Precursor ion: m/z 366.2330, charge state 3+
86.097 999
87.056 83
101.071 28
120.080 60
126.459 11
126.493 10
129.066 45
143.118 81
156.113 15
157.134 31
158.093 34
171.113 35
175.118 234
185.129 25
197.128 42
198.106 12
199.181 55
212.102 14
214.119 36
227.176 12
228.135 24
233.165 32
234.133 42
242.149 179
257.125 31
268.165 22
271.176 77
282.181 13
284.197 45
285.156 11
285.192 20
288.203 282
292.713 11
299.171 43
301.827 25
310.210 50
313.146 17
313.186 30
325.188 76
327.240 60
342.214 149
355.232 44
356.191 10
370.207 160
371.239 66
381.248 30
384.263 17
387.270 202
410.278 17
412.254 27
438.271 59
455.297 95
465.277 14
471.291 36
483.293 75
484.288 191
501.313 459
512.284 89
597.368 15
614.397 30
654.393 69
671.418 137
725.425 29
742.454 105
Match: AGLIAGLNVLR
Probability: 99%
Modified residues: none
Formula: C49H89N15O13
Mass error: +0.7 ppm
Backbone bonds with an ion: 9 of 10
Neutral mass: 1095.677 Da
Cleavage: one end was not made by the enzyme
Residues whose order the peaks leave open: A1-G2
Matched peaks: [(86.097, "imm(L/I)"), (87.056, "imm(N)"), (101.071, "a2"), (129.066, "b2"), (143.118, "internal GL-CO"), (157.134, "internal IA-CO"), (158.093, "y1-NH3"), (171.113, "internal GL"), (175.118, "y1"), (185.129, "internal IA"), (199.181, "internal LI-CO"), (214.119, "internal NV"), (227.176, "internal LI"), (228.135, "internal LN"), (242.149, "b3"), (271.176, "y2-NH3"), (284.197, "internal GLI"), (285.156, "internal GLN"), (288.203, "y2"), (327.240, "a4"), (355.232, "b4"), (356.191, "internal AGLN"), (387.270, "y3"), (455.297, "a6"), (465.277, "b6-H2O"), (483.293, "b6"), (484.288, "y4-NH3"), (501.313, "y4"), (597.368, "y5-NH3"), (614.397, "y5"), (654.393, "y6-NH3"), (671.418, "y6"), (725.425, "y7-NH3"), (742.454, "y7")]

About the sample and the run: The sample comes from Sordaria macrospora. Recorded for this sample: strain: R19027 (wild type); genotype: wild type; genome: PRJNA391581; material: mycelium; time: 7 days; medium: BMM liquid medium; method: trypsin digestion, pH 8. The sample was digested using trypsin.